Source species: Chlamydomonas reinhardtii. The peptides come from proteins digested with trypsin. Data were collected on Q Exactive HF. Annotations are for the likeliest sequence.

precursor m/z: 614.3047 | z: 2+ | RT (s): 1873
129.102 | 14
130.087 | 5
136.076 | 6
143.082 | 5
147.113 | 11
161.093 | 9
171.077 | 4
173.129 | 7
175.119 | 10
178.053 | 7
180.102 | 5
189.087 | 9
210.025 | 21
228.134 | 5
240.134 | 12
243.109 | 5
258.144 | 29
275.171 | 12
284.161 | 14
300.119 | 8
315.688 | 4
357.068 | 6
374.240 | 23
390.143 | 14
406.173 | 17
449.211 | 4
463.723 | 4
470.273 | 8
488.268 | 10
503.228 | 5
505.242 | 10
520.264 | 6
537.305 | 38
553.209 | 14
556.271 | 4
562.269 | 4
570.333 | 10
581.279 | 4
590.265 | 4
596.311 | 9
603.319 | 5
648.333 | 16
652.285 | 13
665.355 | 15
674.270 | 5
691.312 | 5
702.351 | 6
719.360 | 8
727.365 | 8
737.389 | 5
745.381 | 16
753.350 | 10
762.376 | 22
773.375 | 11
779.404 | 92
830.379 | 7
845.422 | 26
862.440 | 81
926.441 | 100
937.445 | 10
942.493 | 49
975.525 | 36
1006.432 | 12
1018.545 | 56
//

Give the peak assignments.
147.113 (y(1) +K), 275.171 (y(2) +Q), 374.240 (y(3) +V), 537.305 (y(4) +Y), 665.355 (y(5) +Q), 779.404 (y(6) +N), 926.441 (y(7) +M(ox)), 463.723 (y(7)^2), 520.264 (y(8)^2 +L), 189.087 (b(2) +TS), 449.211 (b(4) +LM(ox)), 691.312 (b(6) +NQ), 129.102 (y(1)-H2O), 130.087 (y(1)-NH3), 258.144 (y(2)-NH3), 648.333 (y(5)-NH3), 762.376 (y(6)-NH3), 862.440 (y(7)-CH4SO), 975.525 (y(8)-CH4SO), 488.268 (y(8)-CH4SO^2), 171.077 (b(2)-H2O), 284.161 (b(3)-H2O), 161.093 (a(2)), 228.134 (int(VQ)), 243.109 (int(NQ)), 390.143 (int(M(ox)NQ)), 406.173 (int(NQY)), 503.228 (int(LM(ox)NQ)), 505.242 (int(NQYV)), 553.209 (int(M(ox)NQY)), 136.076 (imm. Y)

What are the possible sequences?
TSLM(ox)NQYVQK
Certainty: near certain, 99%

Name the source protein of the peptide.
GTP-binding protein YPTC5 (YPTC5, Q39573), residues 22 to 31.

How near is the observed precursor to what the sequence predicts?
-1.4 ppm, based on a calculated m/z of 614.3055.

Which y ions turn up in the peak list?
y1, y2, y3, y4, y5, y6, y7 and y8.